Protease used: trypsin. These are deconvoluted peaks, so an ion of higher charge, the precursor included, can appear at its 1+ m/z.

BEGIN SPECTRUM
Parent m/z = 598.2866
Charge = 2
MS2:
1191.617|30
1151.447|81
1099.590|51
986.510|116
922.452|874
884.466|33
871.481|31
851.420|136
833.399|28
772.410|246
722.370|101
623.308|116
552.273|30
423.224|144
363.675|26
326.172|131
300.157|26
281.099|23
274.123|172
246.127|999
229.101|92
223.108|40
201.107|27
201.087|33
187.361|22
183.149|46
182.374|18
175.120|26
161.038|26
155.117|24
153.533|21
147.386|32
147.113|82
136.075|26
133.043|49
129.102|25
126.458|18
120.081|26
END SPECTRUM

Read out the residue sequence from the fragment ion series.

Precursor m/z 598.2866, charge 2+, neutral mass 1194.559 Da.

y series, reading in from the C-terminus, initial value water plus a proton (19.018):
y1 147.113: +128.095 = K
y3 423.224: +276.111 = a gap that may be E + F (this step gives no order)
y4 552.273: +129.049 = E
y5 623.308: +71.035 = A
y6 722.370: +99.062 = V
y7 851.420: +129.050 = E
y8 922.452: +71.032 = A
What is left from the last y ion to MH+: 273.11 = a gap that may be C(+57.02) + L/I, or S + W (this step gives no order)

The steps fix {273.11}AEVAE{276.111}K, where a mass stands for residues that they leave open.

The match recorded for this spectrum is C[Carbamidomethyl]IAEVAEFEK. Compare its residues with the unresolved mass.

The gap of 273.11 is C[Carbamidomethyl]I, calculated 273.115.
The gap of 276.111 is FE, calculated 276.111.
Whole peptide: calculated 1194.559 Da, measured 1194.559.

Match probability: 0.99
Annotated peaks:
147.113,y1
423.224,y3
552.273,y4
623.308,y5
722.370,y6
851.420,y7
922.452,y8
274.123,b2
129.102,y1-H2O
833.399,y7-H2O
133.043,a1
246.127,a2
201.087,internal AE
300.157,internal AEV
120.081,imm. F